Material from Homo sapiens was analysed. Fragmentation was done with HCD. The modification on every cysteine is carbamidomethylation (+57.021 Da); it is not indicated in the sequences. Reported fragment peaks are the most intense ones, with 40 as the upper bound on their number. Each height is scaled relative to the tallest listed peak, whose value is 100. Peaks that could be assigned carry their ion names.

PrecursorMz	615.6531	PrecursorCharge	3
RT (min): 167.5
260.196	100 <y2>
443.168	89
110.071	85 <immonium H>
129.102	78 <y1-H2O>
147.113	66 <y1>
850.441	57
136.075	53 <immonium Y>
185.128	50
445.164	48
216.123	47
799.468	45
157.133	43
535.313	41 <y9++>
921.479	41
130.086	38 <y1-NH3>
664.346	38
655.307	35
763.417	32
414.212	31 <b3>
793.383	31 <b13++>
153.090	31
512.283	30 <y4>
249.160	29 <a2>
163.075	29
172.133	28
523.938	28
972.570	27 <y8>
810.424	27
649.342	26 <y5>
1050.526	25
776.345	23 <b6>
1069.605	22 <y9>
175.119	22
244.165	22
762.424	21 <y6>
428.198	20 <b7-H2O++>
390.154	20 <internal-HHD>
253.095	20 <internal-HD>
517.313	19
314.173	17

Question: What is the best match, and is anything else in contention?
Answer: {"YLHNM(ox)TPPLLHHDLK": "high, 99%"}

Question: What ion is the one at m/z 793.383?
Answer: The signal at m/z 793.383 corresponds to b13++, namely the first 13 residues (YLHNMTPPLLHHD), charge 2+.

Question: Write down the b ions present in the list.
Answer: b3, b6 and b13.

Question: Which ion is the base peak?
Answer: For m/z 260.196, the assignment is y2: the last 2 residues (LK), charge 1+.